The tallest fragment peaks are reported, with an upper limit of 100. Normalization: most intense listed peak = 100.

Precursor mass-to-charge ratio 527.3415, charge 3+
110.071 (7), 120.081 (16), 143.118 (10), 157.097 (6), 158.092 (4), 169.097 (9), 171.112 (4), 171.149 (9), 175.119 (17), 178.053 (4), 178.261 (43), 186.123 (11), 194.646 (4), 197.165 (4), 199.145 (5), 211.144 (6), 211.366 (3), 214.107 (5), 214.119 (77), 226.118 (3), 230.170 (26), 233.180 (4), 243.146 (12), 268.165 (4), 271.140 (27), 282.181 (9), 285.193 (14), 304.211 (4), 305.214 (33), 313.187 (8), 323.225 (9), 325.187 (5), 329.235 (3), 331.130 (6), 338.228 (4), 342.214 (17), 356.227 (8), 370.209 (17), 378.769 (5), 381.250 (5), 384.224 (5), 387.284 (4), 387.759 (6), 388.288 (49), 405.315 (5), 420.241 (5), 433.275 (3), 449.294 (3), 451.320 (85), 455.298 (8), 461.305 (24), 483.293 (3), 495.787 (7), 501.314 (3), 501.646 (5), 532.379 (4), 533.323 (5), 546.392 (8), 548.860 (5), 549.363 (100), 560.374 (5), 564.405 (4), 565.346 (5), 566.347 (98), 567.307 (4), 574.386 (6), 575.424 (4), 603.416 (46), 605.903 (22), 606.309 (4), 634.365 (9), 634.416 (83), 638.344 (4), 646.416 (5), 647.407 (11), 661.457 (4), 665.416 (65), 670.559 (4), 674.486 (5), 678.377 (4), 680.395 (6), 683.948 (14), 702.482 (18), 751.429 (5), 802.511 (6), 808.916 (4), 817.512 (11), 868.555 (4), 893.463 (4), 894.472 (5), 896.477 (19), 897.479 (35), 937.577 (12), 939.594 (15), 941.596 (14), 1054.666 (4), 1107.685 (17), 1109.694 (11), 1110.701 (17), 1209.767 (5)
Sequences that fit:
1. GGVVGIK[TMTpro]VDK[TMTpro] - near certain, 99%
PTMs: a TMTpro tag on K7 and a TMTpro tag on K10 | Monoisotopic mass: 1578.9954 Da | Precursor error: +4.6 ppm | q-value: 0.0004 | Precursor neutral mass: 1579.003 Da | Order not fixed by the main ion series: G1-V3
Ions assigned: int(GI-CO) = 143.12 | int(GV) = 157.10 | int(GI) = 171.11 | int(VV-CO) = 171.15 | a3 = 186.12 | int(VV) = 199.15 | b3 = 214.12 | a4 = 285.19 | cleaved tag = 305.21 | b4 = 313.19 | a5 = 342.21 | b5 = 370.21 | b7-H2O²⁺ = 449.29 | y1 = 451.32 | a6 = 455.30 | b6 = 483.29 | int(K[TMTpro]V) = 532.38 | int(IK[TMTpro]) = 546.39 | y4²⁺ = 549.36 | b9²⁺ = 565.35 | y2 = 566.35 | int(GIK[TMTpro]) = 603.42 | y5²⁺ = 605.90 | y6²⁺ = 634.42 | y3-H2O = 647.41 | y3 = 665.42 | y7²⁺ = 683.95 | int(VGIK[TMTpro]) = 702.48

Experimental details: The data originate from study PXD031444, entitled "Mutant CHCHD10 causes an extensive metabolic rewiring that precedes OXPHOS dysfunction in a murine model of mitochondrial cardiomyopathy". Sample organism: Mus musculus. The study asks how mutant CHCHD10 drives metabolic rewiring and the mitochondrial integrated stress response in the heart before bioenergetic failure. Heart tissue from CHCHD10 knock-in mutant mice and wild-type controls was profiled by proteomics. Digestion enzyme: trypsin. Setup: Orbitrap Fusion Lumos, HCD.